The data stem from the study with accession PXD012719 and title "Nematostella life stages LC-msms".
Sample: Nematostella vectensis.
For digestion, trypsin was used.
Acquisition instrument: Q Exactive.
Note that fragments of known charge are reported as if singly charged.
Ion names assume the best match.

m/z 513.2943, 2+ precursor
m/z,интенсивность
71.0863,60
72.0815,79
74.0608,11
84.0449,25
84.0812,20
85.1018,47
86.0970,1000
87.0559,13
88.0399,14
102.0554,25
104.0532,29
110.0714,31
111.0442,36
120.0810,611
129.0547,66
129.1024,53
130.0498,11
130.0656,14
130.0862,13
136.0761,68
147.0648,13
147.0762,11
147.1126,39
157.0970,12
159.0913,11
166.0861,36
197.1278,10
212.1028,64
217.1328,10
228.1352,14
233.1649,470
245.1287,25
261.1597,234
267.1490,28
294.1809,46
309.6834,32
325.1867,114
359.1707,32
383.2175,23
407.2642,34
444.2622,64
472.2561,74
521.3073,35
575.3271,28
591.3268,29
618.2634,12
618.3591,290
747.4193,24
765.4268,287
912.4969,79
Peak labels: K-NH3 immonium = 84.0812, L/I immonium = 86.0970, N immonium = 87.0559, F immonium = 120.0810, y1-H2O+ = 129.1024, y1-NH3+ = 130.0862, y1+ = 147.1126, PN internal = 212.1028, FP-CO internal = 217.1328, NL internal = 228.1352, a2+ = 233.1649, FP internal = 245.1287, b2+ = 261.1597, y2+ = 294.1809, y5++ = 309.6834, PNL internal = 325.1867, FPN internal = 359.1707, y6++ = 383.2175, y3+ = 407.2642, FPNL internal = 472.2561, y4+ = 521.3073, y5+ = 618.3591, y6+ = 765.4268, y7+ = 912.4969
Call: IFFPNLFK - 0.99
Mods: none
Error: -0.5 ppm
Intensity explained: 82%
Cleavages seen: 7 of 7
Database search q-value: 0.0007
Precursor neutral mass: 1024.574 Da